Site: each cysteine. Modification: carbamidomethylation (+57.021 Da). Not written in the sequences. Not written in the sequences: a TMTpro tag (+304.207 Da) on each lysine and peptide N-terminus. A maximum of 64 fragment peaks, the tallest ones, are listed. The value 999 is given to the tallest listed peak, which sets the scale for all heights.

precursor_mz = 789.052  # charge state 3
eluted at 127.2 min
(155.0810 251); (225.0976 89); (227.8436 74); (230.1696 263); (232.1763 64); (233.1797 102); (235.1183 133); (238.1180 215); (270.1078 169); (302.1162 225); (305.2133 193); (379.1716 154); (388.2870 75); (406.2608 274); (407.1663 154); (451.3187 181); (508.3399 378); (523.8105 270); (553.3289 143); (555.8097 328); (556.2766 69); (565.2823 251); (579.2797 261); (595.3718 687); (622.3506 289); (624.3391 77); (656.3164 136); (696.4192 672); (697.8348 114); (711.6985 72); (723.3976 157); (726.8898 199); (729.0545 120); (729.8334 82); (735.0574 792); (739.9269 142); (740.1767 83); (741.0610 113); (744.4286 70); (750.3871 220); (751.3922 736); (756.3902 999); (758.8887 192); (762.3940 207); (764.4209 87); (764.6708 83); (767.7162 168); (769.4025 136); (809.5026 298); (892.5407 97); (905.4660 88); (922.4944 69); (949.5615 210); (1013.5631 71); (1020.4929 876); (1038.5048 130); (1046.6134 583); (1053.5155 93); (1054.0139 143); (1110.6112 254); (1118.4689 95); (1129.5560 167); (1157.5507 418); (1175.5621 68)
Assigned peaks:
* 451.32 = y1 +K
* 508.34 = y2 +G
* 595.37 = y3 +S
* 696.42 = y4 +T
* 809.50 = y5 +L
* 1013.56 = y7 +GM(+15.99)
* 1110.61 = y8 +P
* 555.81 = y8^2+
* 624.34 = y9^2+ +H
* 758.89 = y12^2+ +PGD
* 406.26 = b1 +T
* 553.33 = b2 +F
* 1118.47 = b7
* 892.54 = y6-CH4SO
* 949.56 = y7-CH4SO
* 1046.61 = y8-CH4SO
* 523.81 = y8-CH4SO^2+
* 726.89 = y12-CH4SO^2+
* 622.35 = b3-H3PO4
* 751.39 = b4-H3PO4
* 905.47 = b6-H3PO4
* 1020.49 = b7-H3PO4
* 1157.55 = b8-H3PO4
* 579.28 = b8-H3PO4^2+
* 656.32 = b10-H3PO4^2+
* 729.83 = b11-H3PO4^2+
* 756.39 = precursor-H3PO4^3+
* 767.72 = precursor-CH4SO^3+
* 155.08 = internal-PG
* 235.12 = internal-HP
* 270.11 = internal-PGD
* 302.12 = internal-PGM(+15.99)
* 407.17 = internal-PGDH
* 305.21 = tag ion
Plausible peptides:
- TFS(+79.97)EPGDHPGM(+15.99)LTSGK	high
Modified residues: phosphorylation on S3 and oxidation on M11; Backbone bonds with an ion: 11 of 15; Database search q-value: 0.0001; Protein match: Uridine-cytidine kinase 1 (UCK1, Q9HA47)

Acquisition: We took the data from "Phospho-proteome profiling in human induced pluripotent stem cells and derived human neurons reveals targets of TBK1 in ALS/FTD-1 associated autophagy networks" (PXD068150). Derived from Homo sapiens. Sample conditions: method: TMTpro 18-plex, Orbitrap HCD MS2. Digestion of the proteins employed trypsin. Dissociation method: HCD.